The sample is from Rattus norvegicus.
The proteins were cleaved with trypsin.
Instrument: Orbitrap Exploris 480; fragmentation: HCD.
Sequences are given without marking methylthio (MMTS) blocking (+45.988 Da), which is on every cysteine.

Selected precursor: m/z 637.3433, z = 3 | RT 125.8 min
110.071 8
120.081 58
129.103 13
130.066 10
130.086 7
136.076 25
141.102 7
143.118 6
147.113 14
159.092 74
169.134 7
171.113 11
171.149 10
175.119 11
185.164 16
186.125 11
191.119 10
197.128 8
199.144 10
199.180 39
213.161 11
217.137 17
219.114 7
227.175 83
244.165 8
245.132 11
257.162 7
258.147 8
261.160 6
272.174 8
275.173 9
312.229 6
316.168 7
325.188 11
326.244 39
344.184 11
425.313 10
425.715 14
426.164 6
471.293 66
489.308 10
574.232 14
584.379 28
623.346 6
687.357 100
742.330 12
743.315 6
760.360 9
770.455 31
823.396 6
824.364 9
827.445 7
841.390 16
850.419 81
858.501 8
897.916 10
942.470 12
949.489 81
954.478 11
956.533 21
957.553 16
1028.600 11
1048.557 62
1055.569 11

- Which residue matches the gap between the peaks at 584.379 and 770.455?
  The distance between the peaks is 186.076, which fits the residue mass of tryptophan (W), 186.079.

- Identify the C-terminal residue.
  Lysine, i.e. K.

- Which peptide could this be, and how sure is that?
  1) QANEMPAVLWWLPVQK: 99%

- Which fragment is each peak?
  - y(1)-H2O+, 129.103
- y(1)-NH3+, 130.086
- y(1)+, 147.113
- W immonium, 159.092
- y(2)-H2O+, 257.162
- y(2)-NH3+, 258.147
- y(2)+, 275.173
- PVQ internal, 325.188
- b(4)-NH3+, 426.164
- y(4)+, 471.293
- b(5)+, 574.232
- y(5)+, 584.379
- b(7)+, 742.330
- y(6)+, 770.455
- b(8)-NH3+, 824.364
- b(8)+, 841.390
- b(9)+, 954.478
- y(7)+, 956.533
Probable second peptide in the scan: LLVVYPWTQR (2+, m/z 637.87): y(1)+ 175.119, b(2)+ 227.175, b(3)+ 326.244, b(4)+ 425.313, y(5)+ 687.357, y(6)+ 850.419, y(7)+ 949.489, y(8)+ 1048.557